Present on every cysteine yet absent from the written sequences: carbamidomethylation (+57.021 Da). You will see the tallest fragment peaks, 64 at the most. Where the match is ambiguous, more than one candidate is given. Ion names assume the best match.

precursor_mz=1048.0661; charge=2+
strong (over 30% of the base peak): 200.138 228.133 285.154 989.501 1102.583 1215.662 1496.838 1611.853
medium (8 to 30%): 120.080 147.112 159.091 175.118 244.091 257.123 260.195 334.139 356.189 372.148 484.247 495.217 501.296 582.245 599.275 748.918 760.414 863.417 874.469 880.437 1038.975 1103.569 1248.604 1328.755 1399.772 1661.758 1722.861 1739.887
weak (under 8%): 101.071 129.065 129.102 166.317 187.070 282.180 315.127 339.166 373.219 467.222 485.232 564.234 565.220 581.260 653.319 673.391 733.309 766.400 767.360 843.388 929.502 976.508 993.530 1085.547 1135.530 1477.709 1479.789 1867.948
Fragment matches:
Imm-Q: 101.071
internal GA: 129.065
y1-H2O: 129.102
y1: 147.112
Imm-W: 159.091
a2: 200.138
b2: 228.133
internal QD: 244.091
internal GAQ: 257.123
y2: 260.195
internal PAL: 282.180
b3: 285.154
internal AQD: 315.127
b4-NH3: 339.166
b4: 356.189
internal GAQD: 372.148
b5-NH3: 467.222
b5: 484.247
b6-H2O: 581.260
b6-NH3: 582.245
b6: 599.275
y5: 673.391
y13^2: 748.918
b8: 767.360
b9-NH3: 863.417
y7: 874.469
b9: 880.437
b10-NH3: 976.508
y8: 989.501
b10: 993.530
y9-NH3: 1085.547
y9: 1102.583
y10: 1215.662
y11: 1328.755
y12: 1399.772
y13: 1496.838
y14: 1611.853
Candidate sequences: {"NLGAQDPALILDNSNWILK": "firm, 99%"}
Mods: none | Chemical formula: C94H151N25O29 | Monoisotopic mass: 2094.1110 Da | Error: +3.2 ppm | Cleavages seen: 14 of 18 | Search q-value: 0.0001

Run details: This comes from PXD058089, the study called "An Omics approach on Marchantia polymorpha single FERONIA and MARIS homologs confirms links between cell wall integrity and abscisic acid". Sample origin: Marchantia polymorpha. Experimental condition: run type: fraction series; material: thallus with rhizoids; pooled conditions: Tak-1, Tak-2, Mpfer-1, Mpmri-1; extract: strong cation exchange fractionation; fraction: SCX fraction 6. Proteolysis: trypsin. Recorded with HCD fragmentation (instrument: Q Exactive Plus).